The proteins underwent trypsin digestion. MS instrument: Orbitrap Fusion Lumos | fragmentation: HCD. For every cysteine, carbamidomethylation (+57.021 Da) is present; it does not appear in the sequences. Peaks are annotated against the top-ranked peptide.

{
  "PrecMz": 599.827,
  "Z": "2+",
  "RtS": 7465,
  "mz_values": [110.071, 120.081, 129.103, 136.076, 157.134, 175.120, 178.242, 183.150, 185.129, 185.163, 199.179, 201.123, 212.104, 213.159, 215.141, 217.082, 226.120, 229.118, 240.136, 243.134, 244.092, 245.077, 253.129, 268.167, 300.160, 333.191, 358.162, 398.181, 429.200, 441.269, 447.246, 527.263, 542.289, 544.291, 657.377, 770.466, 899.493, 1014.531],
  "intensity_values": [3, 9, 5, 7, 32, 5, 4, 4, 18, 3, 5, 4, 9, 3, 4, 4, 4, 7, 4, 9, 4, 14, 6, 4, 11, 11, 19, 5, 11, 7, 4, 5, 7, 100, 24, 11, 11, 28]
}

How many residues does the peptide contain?
10 residues in total.

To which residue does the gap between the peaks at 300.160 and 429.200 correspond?
The two peaks differ by 129.040; this matches glutamate (E), residue mass 129.043.

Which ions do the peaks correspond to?
* 129.103 = y1-H2O
* 157.134 = a2
* 185.129 = b2
* 201.123 = int LD-CO
* 212.104 = int PN
* 215.141 = int EL-CO
* 217.082 = int DE-CO
* 229.118 = int LD
* 243.134 = int EL
* 245.077 = int DE
* 300.160 = b3
* 333.191 = y2
* 358.162 = int LDE
* 398.181 = int PNW
* 429.200 = b4
* 447.246 = y3
* 527.263 = y4-NH3
* 542.289 = b5
* 544.291 = y4
* 657.377 = y5
* 770.466 = y6
* 899.493 = y7
* 1014.531 = y8

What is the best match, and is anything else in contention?
ALDELIPNWK - almost certain, 99%